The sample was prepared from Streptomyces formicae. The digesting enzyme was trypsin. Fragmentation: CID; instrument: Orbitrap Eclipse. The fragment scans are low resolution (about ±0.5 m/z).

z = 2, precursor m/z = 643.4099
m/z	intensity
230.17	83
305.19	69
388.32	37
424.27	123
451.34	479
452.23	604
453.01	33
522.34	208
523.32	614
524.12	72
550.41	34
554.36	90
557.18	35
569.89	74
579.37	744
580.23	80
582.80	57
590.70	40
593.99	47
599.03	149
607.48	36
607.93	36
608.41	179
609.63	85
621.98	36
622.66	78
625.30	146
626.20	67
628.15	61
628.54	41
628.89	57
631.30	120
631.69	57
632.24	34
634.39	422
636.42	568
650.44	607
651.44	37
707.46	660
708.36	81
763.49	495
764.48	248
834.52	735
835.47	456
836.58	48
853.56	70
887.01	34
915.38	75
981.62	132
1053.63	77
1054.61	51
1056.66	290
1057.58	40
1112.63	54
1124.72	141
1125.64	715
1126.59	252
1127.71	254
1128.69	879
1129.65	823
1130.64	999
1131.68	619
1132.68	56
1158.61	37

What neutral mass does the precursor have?
Using (m/z − 1.00728) × 2, the mass is 1284.805 Da.

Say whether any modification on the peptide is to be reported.
Yes, namely a TMTpro tag on the N-terminus and a TMTpro tag on K7.

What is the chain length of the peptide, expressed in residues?
Length: 7 residues.

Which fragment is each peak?
424.27 a1
451.34 y1
452.23 b1
522.34 y2
523.32 b2
524.12 b2 M+1
579.37 y3
580.23 y3 M+1
608.41 a3
634.39 precursor-H2O++
636.42 b3
650.44 y4
651.44 y4 M+1
707.46 b4
708.36 b4 M+1
763.49 y5
764.48 b5
834.52 y6

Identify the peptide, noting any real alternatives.
(+304.21)-FALAGAK(+304.21)
Confidence in the match: 0.99